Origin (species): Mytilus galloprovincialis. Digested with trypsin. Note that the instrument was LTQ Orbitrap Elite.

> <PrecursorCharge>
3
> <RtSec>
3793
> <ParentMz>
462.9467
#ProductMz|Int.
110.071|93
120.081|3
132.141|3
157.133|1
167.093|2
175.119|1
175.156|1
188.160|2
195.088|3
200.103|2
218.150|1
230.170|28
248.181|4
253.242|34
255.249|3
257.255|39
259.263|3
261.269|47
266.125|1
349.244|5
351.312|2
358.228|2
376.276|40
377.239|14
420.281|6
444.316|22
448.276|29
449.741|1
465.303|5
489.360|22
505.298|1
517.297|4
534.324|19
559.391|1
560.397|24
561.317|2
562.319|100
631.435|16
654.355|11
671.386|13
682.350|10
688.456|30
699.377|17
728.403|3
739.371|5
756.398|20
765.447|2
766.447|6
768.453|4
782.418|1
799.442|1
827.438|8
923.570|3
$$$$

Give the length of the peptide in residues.
It contains 9 residues.

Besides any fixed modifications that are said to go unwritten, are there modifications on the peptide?
Yes, it bears a TMT 6/10/11-plex tag on the N-terminus and a TMT 6/10/11-plex tag on K9.

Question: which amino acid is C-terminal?
Lysine, symbol K.

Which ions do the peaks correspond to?
y1+ +K(tmt) = 376.28 | y2+ +I = 489.36 | y3+ +A = 560.40 | y4+ +A = 631.44 | y5+ +G = 688.46 | b1+ +(tmt)-F = 377.24 | b2+ +A = 448.28 | b3+ +N = 562.32 | b4+ +H = 699.38 | b5+ +G = 756.40 | b6+ +A = 827.44 | b7++ +A = 449.74 | b4-NH3+ = 682.35 | b5-NH3+ = 739.37 | a1+ = 349.24 | a2+ = 420.28 | a3+ = 534.32 | a4+ = 671.39 | a5+ = 728.40 | a6+ = 799.44 | HG-CO internal = 167.09 | HG internal = 195.09 | GAA internal = 200.10 | HGA internal = 266.13 | immonium H = 110.07 | immonium F = 120.08 | intact tag = 230.17

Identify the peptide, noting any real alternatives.
(tmt)-FANHGAAIK(tmt)
ID confidence: very strong
Could also be: -

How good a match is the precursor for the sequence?
Calculated m/z: 462.9468; error: -0.2 ppm.